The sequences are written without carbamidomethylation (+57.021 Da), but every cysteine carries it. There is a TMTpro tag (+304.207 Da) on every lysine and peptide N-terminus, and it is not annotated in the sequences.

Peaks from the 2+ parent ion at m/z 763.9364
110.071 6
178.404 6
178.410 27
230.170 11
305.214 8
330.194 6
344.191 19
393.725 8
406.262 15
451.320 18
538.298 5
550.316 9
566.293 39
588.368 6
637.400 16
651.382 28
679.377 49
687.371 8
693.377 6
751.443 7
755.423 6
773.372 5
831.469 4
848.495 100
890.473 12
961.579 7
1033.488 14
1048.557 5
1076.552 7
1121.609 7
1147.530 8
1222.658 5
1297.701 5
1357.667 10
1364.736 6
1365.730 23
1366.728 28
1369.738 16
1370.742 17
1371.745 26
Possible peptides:
1. TCIPNWK [near certain]
Mass error: +0.7 ppm | Backbone bonds with an ion: 6 of 6 | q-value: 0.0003 | Protein's organism: Homo sapiens | Order not shown by the fragments: none
Annotated peaks: 848.495 = y4; 679.377 = b3; 566.293 = b2; 651.382 = a3; 451.320 = y1; 637.400 = y2; 406.262 = b1; 890.473 = b5; 305.214 = whole tag; 1076.552 = b6; 751.443 = y3; 961.579 = y5; 1121.609 = y6; 755.423 = precursor-17^2; 538.298 = a2; 1048.557 = a6; 831.469 = y4-17
Probably mixed in: GTSHVFPINPYGGQPCVR (3+, m/z 764.06): 550.316 = b3; 687.371 = b4; 773.372 = y7; 1033.488 = y9; 1147.530 = y10; 1357.667 = y12

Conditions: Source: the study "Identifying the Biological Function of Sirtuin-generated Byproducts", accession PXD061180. The biological source of the sample is Homo sapiens. Recorded for this sample: strain: HCT116; material: cell lysate; extract: soluble fraction after 48-58 °C heat gradient; multiplexed treatments: water control, O-acetyl-ADP-ribose, ADP-ribose, nicotinamide, NAD, AMP (1 mM each). Digested with trypsin. The peptide ions were fragmented by HCD; the mass spectrometer was Orbitrap Fusion Lumos.